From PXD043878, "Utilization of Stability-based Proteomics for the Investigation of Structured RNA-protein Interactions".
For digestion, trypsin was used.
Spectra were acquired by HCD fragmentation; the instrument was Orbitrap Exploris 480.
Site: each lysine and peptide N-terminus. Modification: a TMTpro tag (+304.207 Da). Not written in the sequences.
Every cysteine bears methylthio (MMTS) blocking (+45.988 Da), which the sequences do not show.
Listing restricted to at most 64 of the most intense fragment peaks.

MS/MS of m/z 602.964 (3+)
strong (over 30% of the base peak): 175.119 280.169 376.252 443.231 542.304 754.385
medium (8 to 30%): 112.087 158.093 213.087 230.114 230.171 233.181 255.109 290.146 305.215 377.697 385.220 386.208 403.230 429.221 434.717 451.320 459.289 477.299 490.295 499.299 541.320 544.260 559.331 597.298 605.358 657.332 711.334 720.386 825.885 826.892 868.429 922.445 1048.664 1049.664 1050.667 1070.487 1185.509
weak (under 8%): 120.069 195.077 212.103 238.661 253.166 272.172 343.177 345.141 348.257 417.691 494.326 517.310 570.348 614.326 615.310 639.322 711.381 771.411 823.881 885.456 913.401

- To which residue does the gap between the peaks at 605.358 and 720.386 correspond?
  Spacing 115.028 -> aspartate (D), residue mass 115.027.

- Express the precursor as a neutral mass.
  1805.870 Da. Working: subtract the proton mass 1.00728 from the m/z, then multiply by 3.

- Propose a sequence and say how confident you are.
  #1 ATQDSDNPDLRDR (0.99)

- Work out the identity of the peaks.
  112.09  imm R-NH3
158.09  y1-NH3
175.12  y1
212.10  NP internal
213.09  PD internal
230.11  TQ internal
280.17  y4++
290.15  y2
305.22  whole tag
345.14  TQD internal
348.26  a1
376.25  b1
377.70  y6-NH3++
385.22  DLR internal
386.21  y6++
429.22  y3-NH3
434.72  y7-NH3++
443.23  y7++
459.29  b2-H2O
477.30  b2
541.32  y4-H2O
542.30  y4-NH3
544.26  y9++
559.33  y4
597.30  precursor-NH3+++
605.36  b3
657.33  y5-NH3
720.39  b4
754.39  y6-NH3
771.41  y6
868.43  y7-NH3
885.46  y7
922.45  b6
1070.49  y9-NH3
1185.51  y10-NH3